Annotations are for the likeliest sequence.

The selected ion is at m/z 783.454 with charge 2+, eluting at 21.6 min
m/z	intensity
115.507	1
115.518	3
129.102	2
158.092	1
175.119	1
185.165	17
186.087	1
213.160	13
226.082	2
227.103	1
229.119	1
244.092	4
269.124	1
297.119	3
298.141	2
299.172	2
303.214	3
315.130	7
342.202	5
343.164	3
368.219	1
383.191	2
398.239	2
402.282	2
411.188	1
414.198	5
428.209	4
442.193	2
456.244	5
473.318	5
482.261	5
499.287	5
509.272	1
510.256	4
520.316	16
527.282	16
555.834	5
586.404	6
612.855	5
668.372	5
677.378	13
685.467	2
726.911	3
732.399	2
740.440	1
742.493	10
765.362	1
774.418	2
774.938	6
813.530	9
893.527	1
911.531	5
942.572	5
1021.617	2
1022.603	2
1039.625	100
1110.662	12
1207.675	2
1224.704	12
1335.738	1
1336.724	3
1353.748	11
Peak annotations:
303.214	y2
402.282	y3
473.318	y4
586.404	y5
685.467	y6
742.493	y7
813.530	y8
942.572	y9
1039.625	y10
520.316	y10++
1110.662	y11
555.834	y11++
1224.704	y12
612.855	y12++
1353.748	y13
677.378	y13++
726.911	y14++
213.160	b2
342.202	b3
456.244	b4
527.282	b5
129.102	y1-H2O
1021.617	y10-H2O
1022.603	y10-NH3
1207.675	y12-NH3
1335.738	y13-H2O
1336.724	y13-NH3
668.372	y13-H2O++
509.272	b5-H2O
510.256	b5-NH3
185.165	a2
499.287	a5
774.938	prec-NH3++
158.092	internal-NA-CO
186.087	internal-NA
226.082	internal-EN-H2O
227.103	internal-PE
229.119	internal-VE
244.092	internal-EN
297.119	internal-ENA-H2O
298.141	internal-APE
315.130	internal-ENA
414.198	internal-VENA
Rank 1: LVENAPEAGVLAVRK - 0.99
Modifications: none
Formula: C69H120N20O21
Calculated monoisotopic mass: 1564.8937 Da
Backbone bonds with an ion: 13 of 14
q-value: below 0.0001
Source protein: Leucine--tRNA ligase (leuS, B2UM29)
Residues: 688-702
Species: Akkermansia muciniphila
Measured neutral mass: 1564.893 Da

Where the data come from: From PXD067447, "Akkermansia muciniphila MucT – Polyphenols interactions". The sample under study is from Akkermansia muciniphila ATCC BAA-835. Experimental condition: strain: MucT (ATCC BAA-835); material: cells; medium: basal medium; treatment: vehicle control; time: 21 h. Digestion: trypsin. The fragmentation method was HCD, and the measurements were made on Orbitrap Exploris 480.